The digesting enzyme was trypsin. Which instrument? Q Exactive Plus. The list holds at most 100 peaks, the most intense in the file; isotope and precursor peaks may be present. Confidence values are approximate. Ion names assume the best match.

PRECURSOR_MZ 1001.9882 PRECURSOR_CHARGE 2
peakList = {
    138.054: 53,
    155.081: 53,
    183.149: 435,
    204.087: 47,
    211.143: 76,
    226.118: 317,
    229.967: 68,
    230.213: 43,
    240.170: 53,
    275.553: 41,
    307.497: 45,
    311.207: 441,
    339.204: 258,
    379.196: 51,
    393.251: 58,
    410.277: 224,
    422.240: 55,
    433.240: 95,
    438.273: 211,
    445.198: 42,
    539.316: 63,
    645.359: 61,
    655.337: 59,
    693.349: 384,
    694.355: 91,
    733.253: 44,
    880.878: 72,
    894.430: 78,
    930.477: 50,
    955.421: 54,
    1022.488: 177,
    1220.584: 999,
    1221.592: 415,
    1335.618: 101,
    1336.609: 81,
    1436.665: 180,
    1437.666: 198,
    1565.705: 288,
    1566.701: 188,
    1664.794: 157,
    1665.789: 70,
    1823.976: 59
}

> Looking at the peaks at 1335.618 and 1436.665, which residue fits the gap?
The spacing comes out at 101.047. That corresponds to threonine (T), residue mass 101.048.

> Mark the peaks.
m/z 1220.584: y12
m/z 311.207: a4
m/z 183.149: internal PI-CO
m/z 1221.592: y12 isotope
m/z 693.349: y6
m/z 226.118: b3
m/z 1565.705: y15
m/z 339.204: b4
m/z 410.277: a5
m/z 438.273: b5
m/z 1437.666: y14 isotope
m/z 1566.701: y15 isotope
m/z 1436.665: y14
m/z 1022.488: y10
m/z 1335.618: y13
m/z 433.240: y4
m/z 694.355: y6 isotope
m/z 894.430: y8
m/z 211.143: internal PI
m/z 155.081: internal GP

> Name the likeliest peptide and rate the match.
AGPIVETDPTGASNPYGQTK (confident, 99%)

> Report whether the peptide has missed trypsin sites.
The peptide contains none.

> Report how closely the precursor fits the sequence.
The m/z should be 1001.9895 in theory, so the error is -1.2 ppm.

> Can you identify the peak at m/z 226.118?
The peak at m/z 226.118 is assigned to b3, which represents the first 3 residues (AGP), charge 1+.

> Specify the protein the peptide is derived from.
UDP-glucose 4-epimerase (TGGT1_225880, S7UWL1), residues 154 to 173.